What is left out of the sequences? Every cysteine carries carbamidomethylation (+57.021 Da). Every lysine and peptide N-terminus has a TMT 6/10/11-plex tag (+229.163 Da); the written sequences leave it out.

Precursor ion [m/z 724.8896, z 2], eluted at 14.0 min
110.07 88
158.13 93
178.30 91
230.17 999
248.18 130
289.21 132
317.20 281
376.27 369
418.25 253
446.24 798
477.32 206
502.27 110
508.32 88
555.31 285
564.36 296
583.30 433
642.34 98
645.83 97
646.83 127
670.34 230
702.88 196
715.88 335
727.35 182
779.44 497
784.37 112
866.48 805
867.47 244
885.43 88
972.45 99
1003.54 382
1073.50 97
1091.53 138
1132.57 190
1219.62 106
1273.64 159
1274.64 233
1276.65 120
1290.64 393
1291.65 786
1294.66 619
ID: SEHSGGTSTK
Posterior probability: 99%
Lower-ranked matches: none in contention
Modified residues: only the fixed ones | Matched intensity: 66% | Protein match: Protein kinase C binding protein 1 (Zmynd8, Q80Y82) | Taxon: Mus musculus | Stretches of unproven order: none
Fragment matches:
110.07 → Imm-H
230.17 → cleaved tag
289.21 → a1
317.20 → b1
376.27 → y1
418.25 → a2
446.24 → b2
477.32 → y2
502.27 → y8^2
555.31 → a3
564.36 → y3
583.30 → b3
642.34 → a4
670.34 → b4
715.88 → parent-H2O^2
727.35 → b5
779.44 → y6
784.37 → b6
866.48 → y7
972.45 → b8
1003.54 → y8
1073.50 → b9
1132.57 → y9

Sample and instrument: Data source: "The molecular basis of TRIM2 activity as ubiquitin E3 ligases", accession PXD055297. Organisms in this study: Homo sapiens and Mus musculus. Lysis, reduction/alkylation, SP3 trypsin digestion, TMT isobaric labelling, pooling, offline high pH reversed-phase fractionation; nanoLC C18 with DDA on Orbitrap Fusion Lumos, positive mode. Sample details: method: TMT isobaric labelling, high pH reversed-phase fractionation, nanoLC-MS/MS DDA; fraction: fraction 7. The peptides come from proteins digested with trypsin. Ion dissociation was performed by HCD.